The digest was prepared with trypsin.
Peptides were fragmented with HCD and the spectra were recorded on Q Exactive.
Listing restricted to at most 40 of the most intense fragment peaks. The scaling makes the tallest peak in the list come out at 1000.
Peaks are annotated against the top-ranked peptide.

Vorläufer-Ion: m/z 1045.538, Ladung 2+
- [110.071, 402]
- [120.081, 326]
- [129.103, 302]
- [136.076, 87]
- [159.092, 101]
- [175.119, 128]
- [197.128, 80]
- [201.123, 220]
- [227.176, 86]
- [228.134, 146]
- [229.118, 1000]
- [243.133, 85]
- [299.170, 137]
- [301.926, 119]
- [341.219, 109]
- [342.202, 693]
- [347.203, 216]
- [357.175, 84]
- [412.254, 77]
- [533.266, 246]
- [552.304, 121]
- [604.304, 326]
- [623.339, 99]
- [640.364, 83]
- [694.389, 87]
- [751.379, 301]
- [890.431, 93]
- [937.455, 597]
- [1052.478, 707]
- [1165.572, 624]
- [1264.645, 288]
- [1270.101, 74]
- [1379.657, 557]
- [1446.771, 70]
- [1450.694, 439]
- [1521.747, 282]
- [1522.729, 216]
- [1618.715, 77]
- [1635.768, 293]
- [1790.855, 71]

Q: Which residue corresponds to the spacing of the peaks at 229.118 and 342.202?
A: Peak-to-peak difference 113.084; matches leucine or isoleucine (L/I), residue mass 113.084.

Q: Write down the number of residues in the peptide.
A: 19 residues long.

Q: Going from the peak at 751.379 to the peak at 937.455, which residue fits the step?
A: They sit 186.076 apart, and that matches tryptophan (W) (residue mass 186.079).

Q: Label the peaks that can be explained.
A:
175.119 y1
347.203 y3
533.266 y5
604.304 y6
751.379 y7
937.455 y8
1052.478 y9
1165.572 y10
1264.645 y11
1379.657 y12
1450.694 y13
1521.747 y14
1635.768 y15
229.118 b2
342.202 b3
640.364 b6
552.304 b5-NH3
623.339 b6-NH3
201.123 a2
227.176 int. IL
228.134 int. LN
243.133 int. EI
299.170 int. LNA
341.219 int. ILN
357.175 int. AADV
412.254 int. ILNA
120.081 F immonium
159.092 W immonium

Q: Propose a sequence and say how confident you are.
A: VEILNAADVIDWFAGEATR
Conf.: 0.99
Alternative assignments: none in contention

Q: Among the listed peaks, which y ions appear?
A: y1, y3, y5, y6, y7, y8, y9, y10, y11, y12, y13, y14 and y15.

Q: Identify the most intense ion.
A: The annotation at m/z 229.118 is b2, which stands for the first 2 residues (VE), charge 1+.

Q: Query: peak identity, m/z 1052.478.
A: That's y9 at m/z 1052.478, in other words the last 9 residues (DWFAGEATR), charge 1+.